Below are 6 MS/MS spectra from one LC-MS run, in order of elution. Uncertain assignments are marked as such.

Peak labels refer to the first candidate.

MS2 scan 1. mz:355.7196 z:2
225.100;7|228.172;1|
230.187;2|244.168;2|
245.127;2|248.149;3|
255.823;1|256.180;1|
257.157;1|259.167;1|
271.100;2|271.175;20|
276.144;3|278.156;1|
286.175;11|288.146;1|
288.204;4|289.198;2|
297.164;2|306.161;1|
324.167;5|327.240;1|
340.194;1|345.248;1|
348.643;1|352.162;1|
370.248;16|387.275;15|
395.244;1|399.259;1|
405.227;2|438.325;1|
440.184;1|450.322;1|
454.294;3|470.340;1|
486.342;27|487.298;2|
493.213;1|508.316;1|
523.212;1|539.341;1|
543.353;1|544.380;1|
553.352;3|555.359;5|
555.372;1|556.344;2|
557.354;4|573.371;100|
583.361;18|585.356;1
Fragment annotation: no ion series assigned
Putative peptide: no confident match
Precursor neutral mass: 709.425 Da

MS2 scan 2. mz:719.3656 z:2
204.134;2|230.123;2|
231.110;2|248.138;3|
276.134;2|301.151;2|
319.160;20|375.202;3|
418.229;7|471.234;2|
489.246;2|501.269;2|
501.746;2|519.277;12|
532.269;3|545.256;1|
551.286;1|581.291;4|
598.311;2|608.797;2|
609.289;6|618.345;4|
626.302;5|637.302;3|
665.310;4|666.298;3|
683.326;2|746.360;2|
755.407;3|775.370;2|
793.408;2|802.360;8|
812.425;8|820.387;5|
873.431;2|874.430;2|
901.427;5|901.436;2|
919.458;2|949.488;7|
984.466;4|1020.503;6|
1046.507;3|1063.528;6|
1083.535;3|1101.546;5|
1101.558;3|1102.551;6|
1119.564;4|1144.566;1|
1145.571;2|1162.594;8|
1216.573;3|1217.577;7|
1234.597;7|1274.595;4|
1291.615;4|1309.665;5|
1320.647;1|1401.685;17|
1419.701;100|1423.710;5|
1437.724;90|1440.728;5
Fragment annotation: no ion series assigned
Putative peptide: none found
Precursor neutral mass: 1436.717 Da

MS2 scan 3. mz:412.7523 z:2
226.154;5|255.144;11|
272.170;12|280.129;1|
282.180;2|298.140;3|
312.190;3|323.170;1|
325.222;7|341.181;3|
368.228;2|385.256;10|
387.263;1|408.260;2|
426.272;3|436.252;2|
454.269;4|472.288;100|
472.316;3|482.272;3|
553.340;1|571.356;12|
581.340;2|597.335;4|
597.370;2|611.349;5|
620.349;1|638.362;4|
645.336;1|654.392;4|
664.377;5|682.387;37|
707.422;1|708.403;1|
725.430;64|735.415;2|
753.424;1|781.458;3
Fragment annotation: no ion series assigned
Putative peptide: unknown
Precursor neutral mass: 823.490 Da

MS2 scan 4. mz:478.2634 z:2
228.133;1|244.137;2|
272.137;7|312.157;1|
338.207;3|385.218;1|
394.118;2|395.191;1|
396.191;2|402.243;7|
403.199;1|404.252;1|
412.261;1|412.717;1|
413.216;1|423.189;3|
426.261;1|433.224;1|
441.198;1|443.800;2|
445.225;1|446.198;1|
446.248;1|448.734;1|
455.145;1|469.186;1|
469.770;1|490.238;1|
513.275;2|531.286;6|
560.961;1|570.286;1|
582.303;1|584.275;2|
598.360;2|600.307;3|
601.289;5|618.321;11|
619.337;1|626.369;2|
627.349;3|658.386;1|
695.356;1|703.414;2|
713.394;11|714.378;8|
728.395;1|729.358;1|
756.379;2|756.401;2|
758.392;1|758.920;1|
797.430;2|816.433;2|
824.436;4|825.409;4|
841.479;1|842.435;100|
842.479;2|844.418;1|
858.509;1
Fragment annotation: no ion series assigned
Putative peptide: not identified
Precursor neutral mass: 954.512 Da

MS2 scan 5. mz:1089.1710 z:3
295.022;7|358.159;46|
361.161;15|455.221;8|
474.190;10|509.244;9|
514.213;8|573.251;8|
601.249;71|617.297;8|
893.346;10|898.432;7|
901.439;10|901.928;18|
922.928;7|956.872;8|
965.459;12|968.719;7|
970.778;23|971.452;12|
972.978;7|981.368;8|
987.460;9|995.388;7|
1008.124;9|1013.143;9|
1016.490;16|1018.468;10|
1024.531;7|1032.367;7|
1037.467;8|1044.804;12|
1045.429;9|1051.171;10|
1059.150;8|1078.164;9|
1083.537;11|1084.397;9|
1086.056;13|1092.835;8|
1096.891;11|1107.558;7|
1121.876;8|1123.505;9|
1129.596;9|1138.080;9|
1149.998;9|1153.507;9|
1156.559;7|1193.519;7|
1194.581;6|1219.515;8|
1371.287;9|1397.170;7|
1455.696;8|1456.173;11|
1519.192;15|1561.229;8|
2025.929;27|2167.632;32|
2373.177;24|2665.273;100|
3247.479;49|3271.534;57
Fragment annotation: no ion series assigned
Putative peptide: no reliable match
Precursor neutral mass: 3264.491 Da

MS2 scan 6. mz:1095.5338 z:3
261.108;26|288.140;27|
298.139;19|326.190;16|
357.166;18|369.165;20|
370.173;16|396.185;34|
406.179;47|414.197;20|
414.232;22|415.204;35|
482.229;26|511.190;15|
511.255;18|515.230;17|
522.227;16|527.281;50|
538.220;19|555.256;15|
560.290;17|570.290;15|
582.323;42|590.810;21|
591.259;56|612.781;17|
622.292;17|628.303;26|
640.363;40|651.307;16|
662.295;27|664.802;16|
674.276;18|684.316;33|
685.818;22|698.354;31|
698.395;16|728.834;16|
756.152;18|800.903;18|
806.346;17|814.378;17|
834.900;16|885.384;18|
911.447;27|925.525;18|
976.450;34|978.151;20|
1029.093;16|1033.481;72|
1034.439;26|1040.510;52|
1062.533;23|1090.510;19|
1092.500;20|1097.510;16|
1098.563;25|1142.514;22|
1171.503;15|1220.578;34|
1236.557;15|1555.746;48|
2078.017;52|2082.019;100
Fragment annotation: no ion series assigned
Putative peptide: unidentified
Precursor neutral mass: 3283.580 Da

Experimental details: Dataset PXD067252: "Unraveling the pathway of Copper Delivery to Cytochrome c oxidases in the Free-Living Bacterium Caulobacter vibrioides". Material from Caulobacter vibrioides NA1000 was analysed. Sample details: strain: NA1000; material: whole cells. Protease for the digest: trypsin. Data were collected on timsTOF Pro.